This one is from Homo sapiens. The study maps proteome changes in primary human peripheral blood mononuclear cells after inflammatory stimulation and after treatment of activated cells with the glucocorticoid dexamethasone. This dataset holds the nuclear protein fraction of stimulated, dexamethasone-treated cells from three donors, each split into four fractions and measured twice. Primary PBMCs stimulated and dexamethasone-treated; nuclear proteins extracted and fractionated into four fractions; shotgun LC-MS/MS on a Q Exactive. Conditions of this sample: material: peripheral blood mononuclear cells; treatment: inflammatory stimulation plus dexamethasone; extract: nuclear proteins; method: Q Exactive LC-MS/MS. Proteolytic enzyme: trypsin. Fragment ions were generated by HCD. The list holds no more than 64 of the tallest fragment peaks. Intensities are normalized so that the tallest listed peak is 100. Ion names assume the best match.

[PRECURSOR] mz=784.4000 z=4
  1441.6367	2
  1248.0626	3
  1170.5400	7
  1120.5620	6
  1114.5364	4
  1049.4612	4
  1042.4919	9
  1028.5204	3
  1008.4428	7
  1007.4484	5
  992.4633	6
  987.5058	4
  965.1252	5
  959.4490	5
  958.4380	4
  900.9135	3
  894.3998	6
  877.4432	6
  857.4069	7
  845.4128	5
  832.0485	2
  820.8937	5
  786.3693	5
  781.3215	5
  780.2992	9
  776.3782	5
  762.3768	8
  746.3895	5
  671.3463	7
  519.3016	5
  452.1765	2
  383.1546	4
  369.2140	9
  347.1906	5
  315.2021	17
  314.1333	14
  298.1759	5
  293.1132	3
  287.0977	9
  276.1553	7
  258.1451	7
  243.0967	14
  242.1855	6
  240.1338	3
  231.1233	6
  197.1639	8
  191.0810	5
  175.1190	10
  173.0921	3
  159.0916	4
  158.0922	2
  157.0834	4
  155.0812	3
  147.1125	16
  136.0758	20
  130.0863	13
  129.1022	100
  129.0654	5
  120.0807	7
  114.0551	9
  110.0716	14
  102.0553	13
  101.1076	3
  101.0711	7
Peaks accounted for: 147.1125 y1 +K; 276.1553 y2 +E; 347.1906 y3 +A; 877.4432 y7; 992.4633 y8 +D; 1120.5620 y9 +K; 820.8937 y13(2+); 900.9135 y14(2+) +C[+57.0215]; 242.1855 b2 +KL; 129.1022 y1-H2O; 130.0863 y1-NH3; 258.1451 y2-H2O; 101.1076 a1; 101.0711 Q immonium; 102.0553 E immonium; 110.0716 H immonium; 136.0758 Y immonium
Possible sequences:
#1 KLTGIKHELQANC[+57.0215]YEEVKDRC[+57.0215]TLAEK selected as M+1, leaning
#2 KLTGIKHELQAN[+0.9840]C[+57.0215]YEEVKDRC[+57.0215]TLAEK, doubtful
Protein match: Cofilin-1 (CFL1, P23528) | Location: 127-152 | Protein's organism: Homo sapiens | Measured neutral mass: 3133.571 Da (M+1 peak)